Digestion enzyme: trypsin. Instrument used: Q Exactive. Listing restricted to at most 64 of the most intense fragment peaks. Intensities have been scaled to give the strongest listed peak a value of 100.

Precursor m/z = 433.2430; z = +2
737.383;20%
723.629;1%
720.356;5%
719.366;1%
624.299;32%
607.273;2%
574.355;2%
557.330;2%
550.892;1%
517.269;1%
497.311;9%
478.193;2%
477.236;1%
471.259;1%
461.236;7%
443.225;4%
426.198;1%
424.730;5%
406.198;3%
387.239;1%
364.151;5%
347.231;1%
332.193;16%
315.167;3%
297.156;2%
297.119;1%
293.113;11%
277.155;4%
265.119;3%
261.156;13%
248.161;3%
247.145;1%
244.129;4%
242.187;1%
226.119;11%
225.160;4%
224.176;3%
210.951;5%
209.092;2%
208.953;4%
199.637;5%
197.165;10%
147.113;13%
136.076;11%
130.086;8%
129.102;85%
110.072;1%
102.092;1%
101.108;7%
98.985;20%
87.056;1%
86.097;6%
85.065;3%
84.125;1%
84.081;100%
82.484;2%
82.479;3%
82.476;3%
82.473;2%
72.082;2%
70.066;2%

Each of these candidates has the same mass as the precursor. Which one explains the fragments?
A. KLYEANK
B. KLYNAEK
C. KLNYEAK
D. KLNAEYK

Answer: A
Tally of matched b and y ions: 8 for A, 6 for B, 5 for C and 5 for D.

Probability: 99%
Explained peaks: immonium K-NH3 = 84.081, immonium L/I = 86.097, immonium N = 87.056, a1 = 101.108, y1-H2O = 129.102, y1-NH3 = 130.086, immonium Y = 136.076, y1 = 147.113, b2-H2O = 224.176, b2-NH3 = 225.160, b2 = 242.187, y2-NH3 = 244.129, y2 = 261.156, y3-NH3 = 315.167, y3 = 332.193, int YEA = 364.151, b3-H2O = 387.239, int LYE = 406.198, p-NH3++ = 424.730, y4-H2O = 443.225, y4 = 461.236, int LYEA = 477.236, int YEAN = 478.193, b4-NH3 = 517.269, y5-NH3 = 607.273, y5 = 624.299, b6 = 719.366, y6-NH3 = 720.356, y6 = 737.383